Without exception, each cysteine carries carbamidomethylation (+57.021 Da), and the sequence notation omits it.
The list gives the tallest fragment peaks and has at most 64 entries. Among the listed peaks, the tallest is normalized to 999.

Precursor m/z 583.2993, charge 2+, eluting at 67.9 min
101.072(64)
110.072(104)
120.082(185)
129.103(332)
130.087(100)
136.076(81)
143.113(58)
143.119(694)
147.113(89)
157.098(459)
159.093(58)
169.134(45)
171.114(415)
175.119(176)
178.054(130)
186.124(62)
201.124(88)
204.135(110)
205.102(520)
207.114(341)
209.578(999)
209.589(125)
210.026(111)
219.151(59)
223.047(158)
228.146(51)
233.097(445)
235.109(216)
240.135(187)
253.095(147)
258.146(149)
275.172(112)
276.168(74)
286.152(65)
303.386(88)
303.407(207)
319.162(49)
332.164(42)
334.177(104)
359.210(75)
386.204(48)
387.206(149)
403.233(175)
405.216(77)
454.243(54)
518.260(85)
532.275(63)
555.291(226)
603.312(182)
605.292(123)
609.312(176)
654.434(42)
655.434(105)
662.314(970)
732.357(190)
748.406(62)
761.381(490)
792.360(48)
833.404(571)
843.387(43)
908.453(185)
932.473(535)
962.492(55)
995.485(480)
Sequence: AVSFVGSDQAGK
Certainty: 0.99
Mods: none | Molecular formula: C50H80N14O18 | Calculated mass: 1164.5775 Da | Precursor error: +5.6 ppm | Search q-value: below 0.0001 | Observed mass: 1164.584 Da
What each peak is:
147.113: y1
204.135: y2
275.172: y3
403.233: y4
518.260: y5
605.292: y6
662.314: y7
761.381: y8
908.453: y9
995.485: y10
171.114: b2
258.146: b3
405.216: b4
129.103: y1-H2O
130.087: y1-NH3
186.124: y2-H2O
386.204: y4-NH3
240.135: b3-H2O
387.206: b4-H2O
143.119: a2
334.177: int(VSF)
101.072: Q immonium
120.082: F immonium

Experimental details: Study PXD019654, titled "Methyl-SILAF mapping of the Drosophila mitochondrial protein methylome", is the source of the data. The sample under study is from Drosophila melanogaster. Digestion was done with trypsin. The experiment used HCD for fragmentation.